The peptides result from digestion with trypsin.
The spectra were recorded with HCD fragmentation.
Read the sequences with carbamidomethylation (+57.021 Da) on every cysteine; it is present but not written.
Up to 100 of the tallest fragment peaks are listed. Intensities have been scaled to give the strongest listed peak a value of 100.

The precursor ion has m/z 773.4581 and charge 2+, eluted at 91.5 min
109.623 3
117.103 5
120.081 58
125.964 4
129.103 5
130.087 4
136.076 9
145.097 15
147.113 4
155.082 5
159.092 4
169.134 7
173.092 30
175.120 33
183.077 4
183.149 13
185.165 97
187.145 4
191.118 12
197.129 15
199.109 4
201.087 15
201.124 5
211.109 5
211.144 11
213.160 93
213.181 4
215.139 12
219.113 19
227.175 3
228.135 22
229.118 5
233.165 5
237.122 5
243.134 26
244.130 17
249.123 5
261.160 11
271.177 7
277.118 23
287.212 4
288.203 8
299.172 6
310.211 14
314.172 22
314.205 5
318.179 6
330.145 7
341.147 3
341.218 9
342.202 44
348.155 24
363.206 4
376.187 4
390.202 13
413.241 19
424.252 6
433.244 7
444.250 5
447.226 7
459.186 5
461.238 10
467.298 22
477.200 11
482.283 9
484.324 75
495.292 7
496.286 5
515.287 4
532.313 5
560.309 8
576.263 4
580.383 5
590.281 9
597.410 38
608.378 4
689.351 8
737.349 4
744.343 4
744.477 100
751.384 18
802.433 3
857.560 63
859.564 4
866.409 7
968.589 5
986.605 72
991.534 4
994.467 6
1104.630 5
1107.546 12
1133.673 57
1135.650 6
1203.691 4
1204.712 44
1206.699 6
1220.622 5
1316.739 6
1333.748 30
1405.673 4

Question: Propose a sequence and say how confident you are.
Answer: VLEAFEIFLPVIR (confidence 99%)

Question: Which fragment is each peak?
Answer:
  120.081 imm. F
  169.134 internal PV-CO
  173.092 internal EA-CO
  175.120 y1
  183.077 internal EA-H2O
  183.149 internal LP-CO
  185.165 a2
  191.118 internal AF-CO
  197.129 internal PV
  201.087 internal EA
  211.144 internal LP
  213.160 b2
  215.139 internal LE-CO
  219.113 internal AF
  233.165 internal IF-CO
  243.134 internal LE
  249.123 internal FE-CO
  261.160 internal IF
  271.177 y2-NH3
  277.118 internal FE
  288.203 y2
  310.211 internal LPV
  314.172 internal LEA
  314.205 a3
  330.145 internal EAF-H2O
  342.202 b3
  348.155 internal EAF
  390.202 internal FEI
  413.241 b4
  461.238 internal LEAF
  467.298 y4-NH3
  477.200 internal EAFE
  484.324 y4
  532.313 a5
  560.309 b5
  580.383 y5-NH3
  597.410 y5
  689.351 b6
  744.477 y6
  802.433 b7
  857.560 y7
  968.589 y8-H2O
  986.605 y8
  1133.673 y9
  1204.712 y10
  1316.739 y11-NH3
  1333.748 y11

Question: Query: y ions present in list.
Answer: y1, y2, y4, y5, y6, y7, y8, y9, y10 and y11.

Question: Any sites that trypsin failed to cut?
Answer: No.